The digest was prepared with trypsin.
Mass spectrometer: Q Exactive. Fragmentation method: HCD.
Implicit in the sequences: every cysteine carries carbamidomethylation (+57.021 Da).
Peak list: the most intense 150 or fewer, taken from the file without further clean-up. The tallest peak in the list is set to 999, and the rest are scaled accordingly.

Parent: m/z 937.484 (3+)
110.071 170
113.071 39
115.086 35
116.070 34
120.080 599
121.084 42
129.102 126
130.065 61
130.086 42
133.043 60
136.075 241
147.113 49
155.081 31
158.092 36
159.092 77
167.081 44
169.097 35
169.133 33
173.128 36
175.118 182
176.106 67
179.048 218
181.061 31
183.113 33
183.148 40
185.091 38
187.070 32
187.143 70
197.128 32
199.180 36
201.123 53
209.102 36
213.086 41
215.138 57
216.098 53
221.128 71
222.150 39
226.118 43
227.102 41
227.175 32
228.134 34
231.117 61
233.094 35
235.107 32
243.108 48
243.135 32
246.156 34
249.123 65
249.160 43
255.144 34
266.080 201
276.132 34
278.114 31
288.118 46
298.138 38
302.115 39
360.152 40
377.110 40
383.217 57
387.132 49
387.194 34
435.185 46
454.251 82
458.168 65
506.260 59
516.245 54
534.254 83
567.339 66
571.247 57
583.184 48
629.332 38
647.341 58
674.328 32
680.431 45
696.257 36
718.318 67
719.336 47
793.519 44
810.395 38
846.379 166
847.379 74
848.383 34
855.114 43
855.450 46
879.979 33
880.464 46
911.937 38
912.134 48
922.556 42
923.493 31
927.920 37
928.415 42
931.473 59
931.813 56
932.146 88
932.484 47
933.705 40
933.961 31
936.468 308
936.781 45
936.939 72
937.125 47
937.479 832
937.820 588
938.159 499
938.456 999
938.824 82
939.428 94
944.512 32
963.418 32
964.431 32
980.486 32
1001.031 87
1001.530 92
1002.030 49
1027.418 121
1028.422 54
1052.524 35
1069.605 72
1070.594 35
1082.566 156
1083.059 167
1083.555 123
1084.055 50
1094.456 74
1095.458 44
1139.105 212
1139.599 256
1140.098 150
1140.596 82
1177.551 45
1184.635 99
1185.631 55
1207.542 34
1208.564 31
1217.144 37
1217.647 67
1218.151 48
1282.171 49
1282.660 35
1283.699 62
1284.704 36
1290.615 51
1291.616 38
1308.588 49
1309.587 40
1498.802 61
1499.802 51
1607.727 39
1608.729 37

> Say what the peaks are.
  175.118 y1 +R
  246.156 y2 +A
  383.217 y3 +H
  454.251 y4 +A
  567.339 y5 +L
  680.431 y6 +L
  793.519 y7 +L
  922.556 y8 +E
  1069.605 y9 +F
  1184.635 y10 +D
  1283.699 y11 +V
  1498.802 y13 +SQ
  879.979 y15 2+ +FL
  1001.031 y17 2+ +NQ
  1082.566 y18 2+ +Y
  1139.105 y19 2+ +L
  1217.144 y21 2+ +GV
  249.123 b2 +FT
  435.185 b4 +EG
  534.254 b5 +V
  647.341 b6 +L
  810.395 b7 +Y
  1052.524 b9 +NQ
  158.092 y1-NH3
  231.117 b2-H2O
  360.152 b3-H2O
  516.245 b5-H2O
  629.332 b6-H2O
  221.128 a2
  506.260 a5
  931.473 precursor-H2O 3+
  173.128 internal LS-CO
  183.113 internal LS-H2O
  187.070 internal EG
  199.180 internal LL-CO
  201.123 internal LS
  209.102 internal AH
  215.138 internal EL-CO
  216.098 internal SQ
  227.175 internal LL
  228.134 internal QV
  243.108 internal NQ
  243.135 internal EL
  276.132 internal QF
  278.114 internal YN
  288.118 internal TEG
  110.071 Imm-H
  120.080 Imm-F
  136.075 Imm-Y
  121.084 Imm-F M+1
  931.813 precursor-H2O 3+ M+1
  932.146 precursor-H2O 3+ M+2
  932.484 precursor-H2O 3+ M+3
  1001.530 y17 2+ M+1
  1002.030 y17 2+ M+2
  1083.059 y18 2+ M+1
  1083.555 y18 2+ M+2
  1084.055 y18 2+ M+3
  1139.599 y19 2+ M+1
  1140.098 y19 2+ M+2
  1140.596 y19 2+ M+3
  1185.631 y10 M+1
  1217.647 y21 2+ M+1
  1218.151 y21 2+ M+2
  1284.704 y11 M+1
  1499.802 y13 M+1

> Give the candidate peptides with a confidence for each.
FTEGVLYNQFLSQVDFELLLAHAR
How sure: confident